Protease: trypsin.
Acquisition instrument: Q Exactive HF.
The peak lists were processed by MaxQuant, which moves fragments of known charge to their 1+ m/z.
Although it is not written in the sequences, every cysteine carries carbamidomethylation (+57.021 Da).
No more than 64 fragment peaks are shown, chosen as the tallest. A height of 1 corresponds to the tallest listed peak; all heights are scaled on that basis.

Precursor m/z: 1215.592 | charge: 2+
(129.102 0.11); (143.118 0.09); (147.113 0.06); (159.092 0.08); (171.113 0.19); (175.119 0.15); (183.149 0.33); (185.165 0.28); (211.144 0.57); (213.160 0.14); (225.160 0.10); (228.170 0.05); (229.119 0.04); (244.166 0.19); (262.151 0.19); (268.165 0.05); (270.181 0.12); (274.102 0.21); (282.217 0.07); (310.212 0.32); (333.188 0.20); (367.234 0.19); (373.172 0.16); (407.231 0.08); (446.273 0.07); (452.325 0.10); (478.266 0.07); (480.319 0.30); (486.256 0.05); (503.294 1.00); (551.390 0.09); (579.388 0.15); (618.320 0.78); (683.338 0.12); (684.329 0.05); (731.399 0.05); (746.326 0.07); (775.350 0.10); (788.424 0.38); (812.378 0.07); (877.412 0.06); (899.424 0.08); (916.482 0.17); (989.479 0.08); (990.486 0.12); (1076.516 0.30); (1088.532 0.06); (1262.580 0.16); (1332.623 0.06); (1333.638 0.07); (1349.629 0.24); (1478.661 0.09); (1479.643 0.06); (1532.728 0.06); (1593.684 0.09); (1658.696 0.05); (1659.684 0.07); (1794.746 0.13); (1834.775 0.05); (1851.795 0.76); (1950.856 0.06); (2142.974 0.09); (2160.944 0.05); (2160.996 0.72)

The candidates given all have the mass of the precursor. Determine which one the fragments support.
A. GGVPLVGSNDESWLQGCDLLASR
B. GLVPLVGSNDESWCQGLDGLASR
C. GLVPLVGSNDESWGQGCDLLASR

B, sequence GLVPLVGSNDESWCQGLDGLASR. Matching b and y ions: 4 for A, 21 for B and 18 for C.

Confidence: very strong
Fragment assignments:
143.118: a2
159.092: immonium W
171.113: b2
175.119: y1
183.149: int(PL-CO)
185.165: int(LV-CO)
211.144: int(PL)
213.160: int(LV)
229.119: int(LD)
262.151: y2
270.181: b3
310.212: int(LVP)
333.188: y3
367.234: b4
446.273: y4
452.325: a5
480.319: b5
503.294: y5
551.390: a6
579.388: b6
618.320: y6
731.399: y7
788.424: y8
916.482: y9
1076.516: y10
1349.629: y12
1478.661: y13
1593.684: y14
1834.775: y17-NH3
1851.795: y17
1950.856: y18
2142.974: y20-H2O
2160.996: y20